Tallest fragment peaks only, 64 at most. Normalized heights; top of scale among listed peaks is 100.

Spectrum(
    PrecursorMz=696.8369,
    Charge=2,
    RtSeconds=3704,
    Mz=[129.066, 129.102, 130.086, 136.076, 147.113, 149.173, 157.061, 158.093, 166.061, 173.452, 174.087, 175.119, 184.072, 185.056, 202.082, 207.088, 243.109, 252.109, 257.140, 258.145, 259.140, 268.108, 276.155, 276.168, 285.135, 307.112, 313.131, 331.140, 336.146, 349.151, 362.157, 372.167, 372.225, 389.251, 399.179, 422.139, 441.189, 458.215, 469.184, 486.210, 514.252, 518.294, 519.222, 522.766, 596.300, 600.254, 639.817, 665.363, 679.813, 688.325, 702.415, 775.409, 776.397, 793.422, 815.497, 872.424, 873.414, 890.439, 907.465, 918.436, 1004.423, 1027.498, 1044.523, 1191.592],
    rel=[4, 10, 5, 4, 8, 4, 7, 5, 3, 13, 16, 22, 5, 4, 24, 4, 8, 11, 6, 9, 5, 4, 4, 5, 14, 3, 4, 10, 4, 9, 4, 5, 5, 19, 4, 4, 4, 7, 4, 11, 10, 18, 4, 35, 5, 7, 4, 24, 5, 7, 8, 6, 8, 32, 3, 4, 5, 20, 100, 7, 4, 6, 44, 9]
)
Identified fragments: 907.465 is y7 | 1044.523 is y8 | 522.766 is y8^2 | 793.422 is y6 | 665.363 is y5 | 202.082 is b2 | 175.119 is y1 | 890.439 is y7-17 | 389.251 is y3 | 518.294 is y4 | 174.087 is a2 | 285.135 is internal FH | 252.109 is internal HN | 486.210 is b4 | 514.252 is y8-17^2 | 331.140 is b3-18 | 349.151 is b3 | 1191.592 is y9 | 776.397 is y6-17 | 243.109 is internal NQ | 458.215 is a4 | 600.254 is b5 | 688.325 is precursor-17^2 | 257.140 is internal FH-28 | 1027.498 is y8-17 | 775.409 is y6-18 | 596.300 is y9^2 | 158.093 is y1-17 | 259.140 is y2-17 | 276.168 is y2 | 184.072 is b2-18 | 372.225 is y3-17 | 372.167 is internal SFH | 639.817 is y10^2 | 399.179 is internal FHN | 469.184 is b4-17 | 1004.423 is b8 | 519.222 is internal NQFE | 185.056 is b2-17
Candidate: NSFHNQFELTR - 0.99
Modifications: none; Monoisotopic mass: 1391.6582 Da; Mass error: +0.7 ppm; Share of listed intensity explained: 80%; Bond coverage: 10 of 10; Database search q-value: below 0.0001; Protein: Organic solvent tolerance protein OstA (HMPREF0397_0253, D5RAL8); Protein's organism: Fusobacterium nucleatum; Observed mass: 1391.659 Da; Residues whose order the peaks leave open: none

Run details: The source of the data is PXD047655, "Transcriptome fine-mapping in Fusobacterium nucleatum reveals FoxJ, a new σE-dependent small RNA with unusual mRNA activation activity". Sample source (organism): Fusobacterium nucleatum subsp. nucleatum ATCC 23726. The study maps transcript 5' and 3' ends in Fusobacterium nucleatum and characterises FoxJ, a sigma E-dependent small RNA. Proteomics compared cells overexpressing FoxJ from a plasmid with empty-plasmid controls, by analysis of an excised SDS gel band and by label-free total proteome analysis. Conditions of this sample: strain: ATCC 23726; material: cells; genome: NZ_CP028109.1. The protease here was trypsin. Data were collected with HCD fragmentation on Orbitrap Fusion.